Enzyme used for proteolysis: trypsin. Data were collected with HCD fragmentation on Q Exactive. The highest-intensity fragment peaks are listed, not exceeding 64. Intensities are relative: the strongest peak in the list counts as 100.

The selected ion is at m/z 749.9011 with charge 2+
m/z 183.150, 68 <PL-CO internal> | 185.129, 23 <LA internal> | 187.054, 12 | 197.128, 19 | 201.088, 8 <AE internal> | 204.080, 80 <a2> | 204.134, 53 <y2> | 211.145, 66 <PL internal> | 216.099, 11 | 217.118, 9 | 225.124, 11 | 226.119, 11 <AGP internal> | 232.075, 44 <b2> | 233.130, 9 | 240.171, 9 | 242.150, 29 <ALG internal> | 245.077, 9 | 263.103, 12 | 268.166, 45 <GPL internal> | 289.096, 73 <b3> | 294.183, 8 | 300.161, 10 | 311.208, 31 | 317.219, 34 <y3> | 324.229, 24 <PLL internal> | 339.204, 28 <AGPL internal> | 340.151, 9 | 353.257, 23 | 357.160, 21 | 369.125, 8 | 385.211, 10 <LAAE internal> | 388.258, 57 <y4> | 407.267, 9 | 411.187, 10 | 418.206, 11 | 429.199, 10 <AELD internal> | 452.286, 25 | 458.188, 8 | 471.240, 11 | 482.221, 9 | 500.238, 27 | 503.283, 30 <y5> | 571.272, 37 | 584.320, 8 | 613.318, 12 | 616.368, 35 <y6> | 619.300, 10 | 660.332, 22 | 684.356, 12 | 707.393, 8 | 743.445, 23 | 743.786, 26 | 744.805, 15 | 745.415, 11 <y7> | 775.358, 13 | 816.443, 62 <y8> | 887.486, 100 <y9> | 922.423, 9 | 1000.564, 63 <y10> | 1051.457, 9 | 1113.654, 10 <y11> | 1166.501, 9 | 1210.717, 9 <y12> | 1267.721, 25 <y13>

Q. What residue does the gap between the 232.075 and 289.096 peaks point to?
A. Measured gap 57.021 versus residue mass 57.021: a match to glycine (G).

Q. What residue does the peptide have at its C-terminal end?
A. Lysine [K].

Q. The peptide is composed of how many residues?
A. 15 residues.

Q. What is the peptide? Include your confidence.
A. C(+57.02)AGPLLAAELDALGK
Match confidence: almost certain
Other possibilities: none in contention